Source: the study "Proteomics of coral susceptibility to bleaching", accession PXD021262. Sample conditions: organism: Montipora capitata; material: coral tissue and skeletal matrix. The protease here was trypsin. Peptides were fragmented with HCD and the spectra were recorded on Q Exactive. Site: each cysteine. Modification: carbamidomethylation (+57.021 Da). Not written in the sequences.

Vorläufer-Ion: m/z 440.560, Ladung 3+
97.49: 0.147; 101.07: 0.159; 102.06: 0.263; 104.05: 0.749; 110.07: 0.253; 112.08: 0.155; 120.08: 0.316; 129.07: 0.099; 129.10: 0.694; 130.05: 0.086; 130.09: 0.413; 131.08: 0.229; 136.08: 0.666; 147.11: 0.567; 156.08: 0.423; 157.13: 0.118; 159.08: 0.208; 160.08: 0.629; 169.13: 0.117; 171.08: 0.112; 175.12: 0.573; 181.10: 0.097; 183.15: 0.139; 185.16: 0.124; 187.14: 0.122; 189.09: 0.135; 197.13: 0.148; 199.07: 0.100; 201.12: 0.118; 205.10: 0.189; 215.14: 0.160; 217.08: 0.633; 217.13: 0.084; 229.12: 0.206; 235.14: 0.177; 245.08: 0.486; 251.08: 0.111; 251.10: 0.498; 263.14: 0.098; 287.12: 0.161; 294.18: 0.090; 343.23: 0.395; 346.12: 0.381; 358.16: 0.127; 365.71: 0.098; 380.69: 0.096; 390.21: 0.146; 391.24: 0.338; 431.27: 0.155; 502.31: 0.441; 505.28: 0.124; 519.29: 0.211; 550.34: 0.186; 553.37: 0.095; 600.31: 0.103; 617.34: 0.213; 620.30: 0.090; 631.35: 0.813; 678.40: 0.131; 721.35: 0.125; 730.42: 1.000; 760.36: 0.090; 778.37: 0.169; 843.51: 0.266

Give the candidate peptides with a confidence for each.
MTDEIVEAQKR, probability 0.99

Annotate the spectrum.
101.07: imm Q, 102.06: imm E, 104.05: imm M, 175.12: y1, 205.10: a2, 346.12: int TDE, 358.16: int DEI, 365.71: y6²⁺, 431.27: y3, 502.31: y4, 631.35: y5, 730.42: y6, 843.51: y7
Apparently also in the isolation window: TGTDNPFK (2+, m/z 440.21): 147.11: y1, 159.08: b2, 294.18: y2, 391.24: y3, 505.28: y4, 620.30: y5, 721.35: y6, 778.37: y7